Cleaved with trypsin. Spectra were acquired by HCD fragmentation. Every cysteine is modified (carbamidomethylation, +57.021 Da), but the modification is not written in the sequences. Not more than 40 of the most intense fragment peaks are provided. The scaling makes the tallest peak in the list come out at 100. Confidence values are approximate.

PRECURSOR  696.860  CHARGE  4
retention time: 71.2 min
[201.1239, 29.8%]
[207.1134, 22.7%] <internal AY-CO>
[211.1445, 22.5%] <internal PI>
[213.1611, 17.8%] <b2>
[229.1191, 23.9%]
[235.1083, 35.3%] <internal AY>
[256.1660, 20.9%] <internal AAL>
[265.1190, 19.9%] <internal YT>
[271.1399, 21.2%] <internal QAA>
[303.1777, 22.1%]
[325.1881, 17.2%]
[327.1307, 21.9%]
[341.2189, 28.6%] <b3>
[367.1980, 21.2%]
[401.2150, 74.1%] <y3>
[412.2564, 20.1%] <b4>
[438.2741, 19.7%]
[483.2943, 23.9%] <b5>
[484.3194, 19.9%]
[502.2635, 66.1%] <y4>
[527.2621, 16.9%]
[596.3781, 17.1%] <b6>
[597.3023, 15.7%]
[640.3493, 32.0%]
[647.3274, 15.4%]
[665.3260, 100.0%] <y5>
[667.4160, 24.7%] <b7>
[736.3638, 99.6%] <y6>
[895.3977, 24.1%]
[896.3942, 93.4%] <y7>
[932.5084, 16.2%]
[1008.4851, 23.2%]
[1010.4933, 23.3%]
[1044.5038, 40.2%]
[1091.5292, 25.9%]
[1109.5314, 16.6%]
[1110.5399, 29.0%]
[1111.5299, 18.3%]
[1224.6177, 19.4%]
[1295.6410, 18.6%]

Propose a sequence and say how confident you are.
LVQAALAPIMDETHALTICAYTPER
Chance of being right: 99%